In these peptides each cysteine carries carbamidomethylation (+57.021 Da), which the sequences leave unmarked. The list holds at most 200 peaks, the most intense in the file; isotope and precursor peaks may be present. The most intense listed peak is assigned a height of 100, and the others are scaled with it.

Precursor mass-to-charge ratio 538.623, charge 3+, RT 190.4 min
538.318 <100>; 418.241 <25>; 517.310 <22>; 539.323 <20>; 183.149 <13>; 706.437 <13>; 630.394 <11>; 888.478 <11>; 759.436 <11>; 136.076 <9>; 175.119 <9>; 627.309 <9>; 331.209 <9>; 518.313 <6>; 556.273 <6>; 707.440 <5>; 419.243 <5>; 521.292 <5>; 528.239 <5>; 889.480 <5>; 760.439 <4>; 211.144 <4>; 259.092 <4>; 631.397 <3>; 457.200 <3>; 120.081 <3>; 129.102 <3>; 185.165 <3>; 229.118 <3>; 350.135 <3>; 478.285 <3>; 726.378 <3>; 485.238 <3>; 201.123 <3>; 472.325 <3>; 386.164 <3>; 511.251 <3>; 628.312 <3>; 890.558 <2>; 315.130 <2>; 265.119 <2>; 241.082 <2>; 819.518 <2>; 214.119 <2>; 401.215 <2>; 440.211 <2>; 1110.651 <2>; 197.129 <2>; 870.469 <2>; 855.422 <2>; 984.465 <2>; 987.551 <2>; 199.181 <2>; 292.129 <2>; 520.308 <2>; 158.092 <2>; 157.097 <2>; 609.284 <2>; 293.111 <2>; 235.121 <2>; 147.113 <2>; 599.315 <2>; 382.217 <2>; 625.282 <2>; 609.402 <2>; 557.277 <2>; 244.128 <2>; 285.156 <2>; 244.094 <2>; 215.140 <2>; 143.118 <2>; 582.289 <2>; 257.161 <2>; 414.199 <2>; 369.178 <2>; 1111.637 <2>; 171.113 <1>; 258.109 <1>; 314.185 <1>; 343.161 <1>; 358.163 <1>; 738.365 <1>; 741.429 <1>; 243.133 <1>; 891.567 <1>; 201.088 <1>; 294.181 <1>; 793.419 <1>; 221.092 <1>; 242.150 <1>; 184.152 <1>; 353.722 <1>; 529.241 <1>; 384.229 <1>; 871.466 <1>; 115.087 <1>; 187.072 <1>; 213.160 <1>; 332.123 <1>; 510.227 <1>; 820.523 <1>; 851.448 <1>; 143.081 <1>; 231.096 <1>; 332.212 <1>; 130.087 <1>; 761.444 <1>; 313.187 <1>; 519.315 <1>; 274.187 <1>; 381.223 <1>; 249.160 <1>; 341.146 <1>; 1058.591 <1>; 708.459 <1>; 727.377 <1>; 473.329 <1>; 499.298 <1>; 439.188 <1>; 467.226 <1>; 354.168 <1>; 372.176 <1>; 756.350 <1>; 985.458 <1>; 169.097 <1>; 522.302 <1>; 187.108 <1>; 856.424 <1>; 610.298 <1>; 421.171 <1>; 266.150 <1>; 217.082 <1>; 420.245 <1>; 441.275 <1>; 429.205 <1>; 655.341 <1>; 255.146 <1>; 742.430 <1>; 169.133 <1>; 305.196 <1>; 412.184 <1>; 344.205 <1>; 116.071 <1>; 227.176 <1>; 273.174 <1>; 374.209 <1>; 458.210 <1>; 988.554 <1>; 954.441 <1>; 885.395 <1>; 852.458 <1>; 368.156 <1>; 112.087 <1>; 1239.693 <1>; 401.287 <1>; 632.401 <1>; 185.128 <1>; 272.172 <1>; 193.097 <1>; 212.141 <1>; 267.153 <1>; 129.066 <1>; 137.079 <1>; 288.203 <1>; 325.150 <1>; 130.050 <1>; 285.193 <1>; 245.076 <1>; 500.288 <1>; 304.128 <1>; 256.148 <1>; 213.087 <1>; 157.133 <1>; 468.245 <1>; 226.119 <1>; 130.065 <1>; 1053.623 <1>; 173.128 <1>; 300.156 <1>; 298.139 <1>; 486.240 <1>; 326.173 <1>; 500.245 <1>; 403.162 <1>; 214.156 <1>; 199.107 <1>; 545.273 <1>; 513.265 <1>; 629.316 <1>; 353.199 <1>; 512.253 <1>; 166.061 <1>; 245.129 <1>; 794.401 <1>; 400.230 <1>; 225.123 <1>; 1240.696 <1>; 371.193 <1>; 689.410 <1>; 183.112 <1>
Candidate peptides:
1. VGGEAAAAVEELVSGVR (confident, 99%)
Formula: C68H116N20O25
Calculated monoisotopic mass: 1612.8420 Da
Intensity explained: 45%
Taxon: Homo sapiens
Explained peaks:
112.087 imm R-NH3
115.087 int. AA-CO
129.102 a2
143.081 int. AA
143.118 int. AV-CO
157.097 b2
158.092 y1-NH3
169.097 int. VS-H2O
171.113 int. AV
175.119 y1
185.165 int. LV-CO
187.072 int. GE
187.108 int. VS
201.088 int. EA
201.123 int. VE-CO
213.160 int. LV
214.119 b3
215.140 int. EL-CO
225.123 int. EL-H2O
226.119 int. VSG-H2O
229.118 int. VE
231.096 int. EE-CO
241.082 int. EE-H2O
242.150 int. AAV
243.133 int. EL
244.094 int. GGE
244.128 int. VSG
245.129 int. VSG 13C
257.161 y2-NH3
258.109 int. GEA
259.092 int. EE
274.187 y2
285.156 int. AAAA
300.156 int. AVE
313.187 int. AAAV
314.185 y3-NH3
315.130 int. GGEA
325.150 b4-H2O
331.209 y3
332.212 y3 13C
343.161 b4
354.168 int. EEL-H2O
358.163 int. VEE
371.193 int. AAVE
372.176 int. EEL
400.230 y4-H2O
401.215 y4-NH3
414.199 b5
418.241 y4
419.243 y4 13C
420.245 y4 13C2
467.226 b6-H2O
485.238 b6
486.240 b6 13C
499.298 y5-H2O
500.288 y5-NH3
517.310 y5
518.313 y5 13C
519.315 y5 13C2
556.273 b7
557.277 b7 13C
599.315 a8
627.309 b8
628.312 b8 13C
629.316 b8 13C2
630.394 y6
631.397 y6 13C
632.401 y6 13C2
726.378 b9
727.377 b9 13C
741.429 y7-H2O
742.430 y7-H2O 13C
759.436 y7
760.439 y7 13C
761.444 y7 13C2
855.422 b10
856.424 b10 13C
870.469 y8-H2O
871.466 y8-H2O 13C
888.478 y8
889.480 y8 13C
984.465 b11
987.551 y9
988.554 y9 13C
1058.591 y10

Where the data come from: This one is from Homo sapiens. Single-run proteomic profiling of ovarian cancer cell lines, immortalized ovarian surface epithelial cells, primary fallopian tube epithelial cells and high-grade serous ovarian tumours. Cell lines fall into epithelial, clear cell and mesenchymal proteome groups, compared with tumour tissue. The sample: material: cell line; strain: OVCAR5. Protein digestion was performed with trypsin. Fragment ions were generated by HCD.